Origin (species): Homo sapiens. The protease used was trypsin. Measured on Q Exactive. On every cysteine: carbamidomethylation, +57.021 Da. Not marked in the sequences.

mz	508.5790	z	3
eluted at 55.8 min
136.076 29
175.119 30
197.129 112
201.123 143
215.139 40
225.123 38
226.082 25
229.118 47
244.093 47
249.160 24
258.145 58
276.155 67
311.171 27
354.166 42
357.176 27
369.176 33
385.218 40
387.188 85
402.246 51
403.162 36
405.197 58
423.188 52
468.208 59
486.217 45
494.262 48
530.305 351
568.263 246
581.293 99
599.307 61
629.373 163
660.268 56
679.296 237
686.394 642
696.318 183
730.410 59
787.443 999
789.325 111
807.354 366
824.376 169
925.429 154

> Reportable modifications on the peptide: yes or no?
No reportable modification.

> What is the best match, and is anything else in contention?
EIENLTQQYEEK - 0.99

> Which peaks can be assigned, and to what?
- 136.076: imm Y
- 215.139: a2
- 225.123: b2-H2O
- 258.145: y2-H2O
- 276.155: y2
- 354.166: b3-H2O
- 357.176: internal IEN
- 387.188: y3-H2O
- 405.197: y3
- 468.208: b4-H2O
- 486.217: b4
- 568.263: y4
- 581.293: b5-H2O
- 599.307: b5
- 679.296: y5-NH3
- 696.318: y5
- 807.354: y6-NH3
- 824.376: y6
- 925.429: y7

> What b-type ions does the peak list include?
b4 and b5.

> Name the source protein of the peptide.
Myosin-11 (MYH11, P35749), residues 1400 to 1411.

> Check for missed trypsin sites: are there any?
No site was missed.